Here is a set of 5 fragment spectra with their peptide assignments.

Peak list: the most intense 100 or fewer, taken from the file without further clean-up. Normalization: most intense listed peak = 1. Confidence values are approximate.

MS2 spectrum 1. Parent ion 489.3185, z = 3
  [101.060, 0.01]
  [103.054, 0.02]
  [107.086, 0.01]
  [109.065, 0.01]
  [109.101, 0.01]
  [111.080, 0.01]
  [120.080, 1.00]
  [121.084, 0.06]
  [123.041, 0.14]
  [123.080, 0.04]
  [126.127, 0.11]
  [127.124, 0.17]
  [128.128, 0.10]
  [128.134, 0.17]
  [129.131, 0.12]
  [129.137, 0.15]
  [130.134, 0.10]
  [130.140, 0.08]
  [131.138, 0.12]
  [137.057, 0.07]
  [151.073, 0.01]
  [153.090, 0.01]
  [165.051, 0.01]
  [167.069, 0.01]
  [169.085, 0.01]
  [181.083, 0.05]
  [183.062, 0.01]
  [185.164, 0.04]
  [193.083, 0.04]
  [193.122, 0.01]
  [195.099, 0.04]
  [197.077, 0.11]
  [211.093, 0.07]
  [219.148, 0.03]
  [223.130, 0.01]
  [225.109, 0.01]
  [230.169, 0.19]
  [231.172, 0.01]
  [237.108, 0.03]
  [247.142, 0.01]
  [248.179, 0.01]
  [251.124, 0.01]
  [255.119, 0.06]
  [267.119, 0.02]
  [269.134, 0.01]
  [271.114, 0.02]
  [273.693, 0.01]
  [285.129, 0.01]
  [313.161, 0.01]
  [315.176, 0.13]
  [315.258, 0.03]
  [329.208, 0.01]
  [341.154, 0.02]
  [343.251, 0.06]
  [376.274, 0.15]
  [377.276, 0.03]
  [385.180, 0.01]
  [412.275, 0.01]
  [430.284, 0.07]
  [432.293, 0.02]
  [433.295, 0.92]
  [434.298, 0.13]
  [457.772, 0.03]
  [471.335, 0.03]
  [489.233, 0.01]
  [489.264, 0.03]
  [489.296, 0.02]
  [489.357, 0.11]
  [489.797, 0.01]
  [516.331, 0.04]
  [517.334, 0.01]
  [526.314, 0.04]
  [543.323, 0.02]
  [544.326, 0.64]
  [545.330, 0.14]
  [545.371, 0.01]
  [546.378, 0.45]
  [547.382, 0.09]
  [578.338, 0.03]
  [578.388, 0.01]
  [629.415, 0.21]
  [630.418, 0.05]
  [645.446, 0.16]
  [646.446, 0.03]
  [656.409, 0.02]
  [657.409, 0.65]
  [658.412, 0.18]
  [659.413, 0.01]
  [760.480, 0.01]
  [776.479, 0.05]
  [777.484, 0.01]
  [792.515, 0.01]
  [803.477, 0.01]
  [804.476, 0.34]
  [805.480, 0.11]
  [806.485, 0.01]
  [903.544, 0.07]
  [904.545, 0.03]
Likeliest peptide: (+229.16)-YVIVDVIGK(+229.16) at M+2
Chance of being right: 90%
Mods: a TMT 6/10/11-plex tag on the N-terminus and a TMT 6/10/11-plex tag on K9 | Formula: C64[13C]8H120N12[15N]2O17 | Intensity explained: 38% | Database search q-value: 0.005 | Protein: Acetyl-CoA carboxylase 2 (Acacb, E9Q4Z2) | Observed mass: 1464.934 Da (M+2 peak)
Annotation:
ion	m/z
y2	433.30
y3	546.38
intact tag	230.17
reporter ion	128.13
reporter ion	127.12
y4	645.45
y1	376.27
reporter ion	129.14
y2 iso1	434.30
reporter ion	131.14
reporter ion	129.13
reporter ion	126.13
reporter ion	128.13
reporter ion	130.13
y3 iso1	547.38
reporter ion	130.14
y4 iso1	646.45
y1 iso1	377.28
y3++	273.69
intact tag iso1	231.17

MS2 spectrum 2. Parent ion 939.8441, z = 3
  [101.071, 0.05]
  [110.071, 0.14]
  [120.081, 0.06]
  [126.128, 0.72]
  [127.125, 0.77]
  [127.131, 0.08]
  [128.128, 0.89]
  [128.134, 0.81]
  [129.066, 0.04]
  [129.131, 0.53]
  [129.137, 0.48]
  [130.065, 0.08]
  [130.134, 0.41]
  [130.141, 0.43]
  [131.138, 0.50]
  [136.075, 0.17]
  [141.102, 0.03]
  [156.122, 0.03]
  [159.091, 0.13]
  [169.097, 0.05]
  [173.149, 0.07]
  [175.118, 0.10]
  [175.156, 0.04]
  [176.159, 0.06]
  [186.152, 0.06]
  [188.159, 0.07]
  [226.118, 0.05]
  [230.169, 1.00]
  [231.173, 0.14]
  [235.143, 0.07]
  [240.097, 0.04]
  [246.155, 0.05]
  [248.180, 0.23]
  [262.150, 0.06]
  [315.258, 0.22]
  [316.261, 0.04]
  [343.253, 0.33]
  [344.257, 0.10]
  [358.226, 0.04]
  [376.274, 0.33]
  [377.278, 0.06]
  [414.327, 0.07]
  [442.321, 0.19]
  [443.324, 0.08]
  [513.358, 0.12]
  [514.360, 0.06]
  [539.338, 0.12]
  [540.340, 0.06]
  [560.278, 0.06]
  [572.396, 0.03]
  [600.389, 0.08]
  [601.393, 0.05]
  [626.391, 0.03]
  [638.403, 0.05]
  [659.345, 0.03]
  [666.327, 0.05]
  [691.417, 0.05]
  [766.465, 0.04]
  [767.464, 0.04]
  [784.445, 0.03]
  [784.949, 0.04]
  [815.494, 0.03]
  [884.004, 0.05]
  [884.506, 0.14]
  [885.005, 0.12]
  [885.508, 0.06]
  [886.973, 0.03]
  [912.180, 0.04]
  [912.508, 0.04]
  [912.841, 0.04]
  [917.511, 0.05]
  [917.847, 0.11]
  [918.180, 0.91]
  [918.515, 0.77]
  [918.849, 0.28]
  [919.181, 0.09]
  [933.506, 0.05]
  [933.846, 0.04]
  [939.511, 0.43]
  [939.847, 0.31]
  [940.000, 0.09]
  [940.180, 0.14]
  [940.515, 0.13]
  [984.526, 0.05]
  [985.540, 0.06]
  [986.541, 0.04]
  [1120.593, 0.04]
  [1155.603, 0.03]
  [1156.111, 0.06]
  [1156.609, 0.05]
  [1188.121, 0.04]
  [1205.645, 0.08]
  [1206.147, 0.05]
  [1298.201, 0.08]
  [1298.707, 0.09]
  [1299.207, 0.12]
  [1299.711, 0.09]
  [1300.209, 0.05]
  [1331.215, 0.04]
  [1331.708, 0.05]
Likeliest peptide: (+229.16)-IVASM(+15.99)WDSLGEEQK(+229.16)QVYK(+229.16) at M+3
Chance of being right: 98%
Mods: a TMT 6/10/11-plex tag on the N-terminus, oxidation on M5, a TMT 6/10/11-plex tag on K14 and a TMT 6/10/11-plex tag on K18 | Formula: C118[13C]12H207N26[15N]3O37S | Intensity explained: 73% | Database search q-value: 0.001 | Observed mass: 2816.510 Da (M+3 peak)
Annotation:
ion	m/z
intact tag	230.17
p-CH4SO+++ iso2	918.18
reporter ion	128.13
reporter ion	128.13
reporter ion	127.13
p-CH4SO+++ iso3	918.52
reporter ion	126.13
reporter ion	129.13
reporter ion	131.14
reporter ion	129.14
reporter ion	130.14
reporter ion	130.13
b1	343.25
y1	376.27
a1	315.26
b2	442.32
Y immonium	136.08
intact tag iso1	231.17
y11++ iso1	884.51
W immonium	159.09
y2	539.34
b3	513.36
y11++ iso2	885.01
p-CH4SO+++ iso1	917.85
b1 iso1	344.26
b4	600.39
reporter ion	127.13
b2 iso1	443.32
a2	414.33
y2 iso1	540.34
y1 iso1	377.28
b3 iso1	514.36
y11++ iso3	885.51
b4 iso1	601.39
p-CH4SO+++	917.51
b7-CH4SO	984.53
b6	933.51
y3	638.40
Q immonium	101.07
y11++	884.00
y4	766.47
y4 iso1	767.46
a1 iso1	316.26
y6++	626.39
a4	572.40

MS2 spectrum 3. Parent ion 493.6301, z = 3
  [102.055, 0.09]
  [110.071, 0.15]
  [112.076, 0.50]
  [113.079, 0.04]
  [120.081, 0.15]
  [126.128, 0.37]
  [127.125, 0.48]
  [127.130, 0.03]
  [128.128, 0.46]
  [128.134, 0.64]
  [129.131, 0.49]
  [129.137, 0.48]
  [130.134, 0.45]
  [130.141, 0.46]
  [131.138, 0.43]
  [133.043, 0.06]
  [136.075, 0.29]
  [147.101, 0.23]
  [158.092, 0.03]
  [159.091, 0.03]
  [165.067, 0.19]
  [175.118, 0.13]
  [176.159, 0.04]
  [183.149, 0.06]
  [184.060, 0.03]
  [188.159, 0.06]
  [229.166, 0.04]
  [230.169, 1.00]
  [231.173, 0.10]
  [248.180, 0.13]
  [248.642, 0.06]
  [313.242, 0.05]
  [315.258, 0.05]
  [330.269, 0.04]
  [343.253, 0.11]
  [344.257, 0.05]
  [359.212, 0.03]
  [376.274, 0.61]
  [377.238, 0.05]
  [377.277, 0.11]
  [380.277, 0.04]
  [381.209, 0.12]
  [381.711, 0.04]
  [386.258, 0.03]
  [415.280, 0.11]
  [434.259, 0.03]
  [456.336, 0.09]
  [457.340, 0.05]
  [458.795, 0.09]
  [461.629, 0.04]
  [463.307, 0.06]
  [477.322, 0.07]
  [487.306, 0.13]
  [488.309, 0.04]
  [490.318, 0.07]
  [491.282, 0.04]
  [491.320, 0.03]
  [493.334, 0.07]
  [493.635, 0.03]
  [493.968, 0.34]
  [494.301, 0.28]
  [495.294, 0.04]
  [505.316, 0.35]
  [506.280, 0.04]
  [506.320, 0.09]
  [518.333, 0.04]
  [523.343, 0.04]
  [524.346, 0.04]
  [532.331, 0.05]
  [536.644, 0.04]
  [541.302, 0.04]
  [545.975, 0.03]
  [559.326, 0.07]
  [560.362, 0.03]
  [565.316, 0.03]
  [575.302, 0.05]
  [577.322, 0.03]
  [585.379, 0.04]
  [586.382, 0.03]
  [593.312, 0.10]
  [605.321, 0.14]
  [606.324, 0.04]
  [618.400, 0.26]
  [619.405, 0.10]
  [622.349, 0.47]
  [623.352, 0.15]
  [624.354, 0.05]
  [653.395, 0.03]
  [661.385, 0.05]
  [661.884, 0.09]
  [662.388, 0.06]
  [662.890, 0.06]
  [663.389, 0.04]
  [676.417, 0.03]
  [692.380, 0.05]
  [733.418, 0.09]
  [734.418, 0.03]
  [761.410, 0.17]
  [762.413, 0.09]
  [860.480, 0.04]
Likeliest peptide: (+229.16)-FGGNRVIEK(+229.16) at M+1
Chance of being right: 90%
Mods: a TMT 6/10/11-plex tag on the N-terminus and a TMT 6/10/11-plex tag on K9 | Formula: C61[13C]8H114N16[15N]2O17 | Intensity explained: 58% | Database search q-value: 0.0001 | Protein: Acetyl-CoA carboxylase 2 (Acacb, E9Q4Z2) | Observed mass: 1477.868 Da (M+1 peak)
Annotation:
ion	m/z
intact tag	230.17
reporter ion	128.13
y1	376.27
reporter ion	129.13
reporter ion	127.13
reporter ion	129.14
reporter ion	130.14
reporter ion	128.13
reporter ion	130.13
reporter ion	131.14
reporter ion	126.13
y2	505.32
y3	618.40
b5	761.41
F immonium	120.08
b4	605.32
p-H2O+++	487.31
b5++	381.21
y1 iso1	377.28
intact tag iso1	231.17
y3 iso1	619.41
y2 iso1	506.32
b5 iso1	762.41
E immonium	102.06
b1	377.24
b5++ iso1	381.71
b4 iso1	606.32
b3	491.28
b6	860.48
reporter ion	127.13
b2	434.26

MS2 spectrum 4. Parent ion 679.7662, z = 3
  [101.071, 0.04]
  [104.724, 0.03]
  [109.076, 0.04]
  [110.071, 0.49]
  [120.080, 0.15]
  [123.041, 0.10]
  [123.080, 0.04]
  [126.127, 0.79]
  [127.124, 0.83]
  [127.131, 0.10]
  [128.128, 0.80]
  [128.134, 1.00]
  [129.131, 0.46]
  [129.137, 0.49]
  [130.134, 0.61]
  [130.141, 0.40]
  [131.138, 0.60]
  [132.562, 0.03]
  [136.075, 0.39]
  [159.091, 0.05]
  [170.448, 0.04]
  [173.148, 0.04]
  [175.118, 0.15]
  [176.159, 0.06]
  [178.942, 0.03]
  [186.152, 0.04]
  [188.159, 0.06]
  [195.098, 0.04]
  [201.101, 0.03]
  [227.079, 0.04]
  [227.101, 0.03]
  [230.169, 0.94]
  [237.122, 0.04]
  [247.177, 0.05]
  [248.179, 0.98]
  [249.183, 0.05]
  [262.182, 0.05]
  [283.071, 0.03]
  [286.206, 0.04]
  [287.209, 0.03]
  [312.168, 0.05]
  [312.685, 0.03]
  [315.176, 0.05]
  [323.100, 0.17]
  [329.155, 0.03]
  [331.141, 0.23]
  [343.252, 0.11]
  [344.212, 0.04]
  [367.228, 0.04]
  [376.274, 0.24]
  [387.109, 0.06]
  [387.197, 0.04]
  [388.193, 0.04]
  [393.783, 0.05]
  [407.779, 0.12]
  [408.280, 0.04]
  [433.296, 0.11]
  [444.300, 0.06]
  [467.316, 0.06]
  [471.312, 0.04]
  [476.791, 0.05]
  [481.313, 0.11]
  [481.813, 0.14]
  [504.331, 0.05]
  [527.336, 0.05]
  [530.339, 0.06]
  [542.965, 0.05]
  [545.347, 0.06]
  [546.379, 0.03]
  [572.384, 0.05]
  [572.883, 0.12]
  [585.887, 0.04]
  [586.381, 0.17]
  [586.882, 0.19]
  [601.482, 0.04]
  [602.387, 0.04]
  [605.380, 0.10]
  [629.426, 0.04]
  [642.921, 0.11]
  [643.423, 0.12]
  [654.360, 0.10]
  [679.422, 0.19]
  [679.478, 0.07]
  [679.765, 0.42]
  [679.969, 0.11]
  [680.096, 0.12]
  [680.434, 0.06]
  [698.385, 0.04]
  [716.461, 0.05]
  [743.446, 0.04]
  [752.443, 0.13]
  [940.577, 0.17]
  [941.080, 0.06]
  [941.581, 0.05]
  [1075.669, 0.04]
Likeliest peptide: (+229.16)-NLK(+229.16)FPLLFTQK(+229.16) at M+1
Chance of being right: 99%
Mods: a TMT 6/10/11-plex tag on the N-terminus, a TMT 6/10/11-plex tag on K3 and a TMT 6/10/11-plex tag on K11 | Formula: C90[13C]12H165N18[15N]3O21 | Intensity explained: 59% | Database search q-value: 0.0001 | Protein: Eukaryotic translation initiation factor 2-alpha kinase 3 (Eif2ak3, Q9Z2B5) | Observed mass: 2036.277 Da (M+1 peak)
Annotation:
ion	m/z
reporter ion	128.13
intact tag	230.17
reporter ion	127.12
reporter ion	128.13
reporter ion	126.13
reporter ion	130.13
reporter ion	131.14
reporter ion	129.14
reporter ion	129.13
reporter ion	130.14
y1	376.27
b6++ iso1	586.88
b6++	586.38
F immonium	120.08
b4++ iso1	481.81
y4	752.44
b7++ iso1	643.42
b3++	407.78
b4++	481.31
b7++	642.92
reporter ion	127.13
y3	605.38
y9+++	527.34
y2	504.33
b8++	716.46
Q immonium	101.07
b3++ iso1	408.28
b1	344.21
y7	1075.67

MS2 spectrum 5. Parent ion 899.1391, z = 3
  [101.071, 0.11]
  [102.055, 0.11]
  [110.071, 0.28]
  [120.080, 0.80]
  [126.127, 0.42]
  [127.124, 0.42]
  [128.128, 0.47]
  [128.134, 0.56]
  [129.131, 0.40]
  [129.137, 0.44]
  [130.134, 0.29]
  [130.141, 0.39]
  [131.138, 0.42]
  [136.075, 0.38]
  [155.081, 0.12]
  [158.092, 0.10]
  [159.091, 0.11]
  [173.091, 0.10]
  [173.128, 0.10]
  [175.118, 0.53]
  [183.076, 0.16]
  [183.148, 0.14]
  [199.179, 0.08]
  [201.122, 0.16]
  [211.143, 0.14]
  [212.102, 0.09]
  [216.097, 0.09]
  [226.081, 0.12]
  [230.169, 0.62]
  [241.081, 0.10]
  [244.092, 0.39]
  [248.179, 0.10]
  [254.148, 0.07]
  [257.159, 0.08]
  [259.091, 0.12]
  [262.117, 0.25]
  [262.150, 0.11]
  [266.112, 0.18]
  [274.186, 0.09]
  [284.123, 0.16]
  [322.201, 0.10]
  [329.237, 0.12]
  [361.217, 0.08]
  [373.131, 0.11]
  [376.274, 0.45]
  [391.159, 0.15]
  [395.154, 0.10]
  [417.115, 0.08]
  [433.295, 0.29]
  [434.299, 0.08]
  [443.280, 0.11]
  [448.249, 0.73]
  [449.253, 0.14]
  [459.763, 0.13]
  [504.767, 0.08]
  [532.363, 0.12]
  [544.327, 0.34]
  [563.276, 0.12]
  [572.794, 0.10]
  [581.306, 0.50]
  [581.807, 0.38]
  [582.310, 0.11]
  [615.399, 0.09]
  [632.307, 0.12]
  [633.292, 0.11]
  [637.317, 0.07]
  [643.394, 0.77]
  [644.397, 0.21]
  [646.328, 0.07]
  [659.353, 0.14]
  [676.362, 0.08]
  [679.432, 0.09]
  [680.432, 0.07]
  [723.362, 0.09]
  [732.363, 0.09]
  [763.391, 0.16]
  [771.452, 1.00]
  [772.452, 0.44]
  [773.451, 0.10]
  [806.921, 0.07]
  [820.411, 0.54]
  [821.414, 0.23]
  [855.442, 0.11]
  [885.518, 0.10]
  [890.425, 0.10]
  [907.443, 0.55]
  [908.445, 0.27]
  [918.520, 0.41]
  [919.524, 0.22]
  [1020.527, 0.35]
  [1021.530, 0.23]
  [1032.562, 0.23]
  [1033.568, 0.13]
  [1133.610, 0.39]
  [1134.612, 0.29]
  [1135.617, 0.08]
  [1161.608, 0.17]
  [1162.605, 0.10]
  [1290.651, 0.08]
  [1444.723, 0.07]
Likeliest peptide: (+229.16)-VNTVQFNEEATVILSGSIDSSVR at M+1
Chance of being right: 99%
Mods: a TMT 6/10/11-plex tag on the N-terminus | Formula: C113[13C]4H193N30[15N]O41 | Intensity explained: 75% | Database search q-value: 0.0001 | Protein: WD repeat domain-containing protein 83 (Wdr83, Q9DAJ4) | Observed mass: 2694.395 Da (M+1 peak)
Annotation:
ion	m/z
b5	771.45
F immonium	120.08
b4	643.39
y4	448.25
intact tag	230.17
reporter ion	128.13
y9	907.44
y8	820.41
y1	175.12
reporter ion	128.13
b5 iso1	772.45
reporter ion	129.14
reporter ion	127.12
reporter ion	131.14
reporter ion	126.13
b6	918.52
reporter ion	129.13
internal-NE	244.09
y11	1133.61
reporter ion	130.14
y10	1020.53
b3	544.33
y11 iso1	1134.61
reporter ion	130.13
y9 iso1	908.45
internal-FN	262.12
y8 iso1	821.41
b7	1032.56
y10 iso1	1021.53
b6 iso1	919.52
b4 iso1	644.40
b8	1161.61
y7	763.39
internal-TV	201.12
internal-FNE	391.16
y4 iso1	449.25
b7 iso1	1033.57
internal-EE	259.09
internal-AT-H2O	155.08
b1	329.24
y5	563.28
internal-NE-H2O	226.08
b2	443.28
internal-NEE	373.13
E immonium	102.06
Q immonium	101.07
y1-NH3	158.09
y9-NH3	890.43
internal-AT	173.09
b8 iso1	1162.61
b5 iso2	773.45
internal-TV-CO	173.13
internal-EE-H2O	241.08
a4	615.40
internal-NT	216.10
y2	274.19
y3	361.22
y6	676.36
b9	1290.65
y11 iso2	1135.62
y2-NH3	257.16
b11-H2O	1444.72

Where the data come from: The sample comes from Mus musculus. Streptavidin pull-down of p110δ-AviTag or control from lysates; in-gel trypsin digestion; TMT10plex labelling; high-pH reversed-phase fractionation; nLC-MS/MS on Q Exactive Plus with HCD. Cleaved with trypsin. Instrument: Q Exactive Plus; fragmentation: HCD.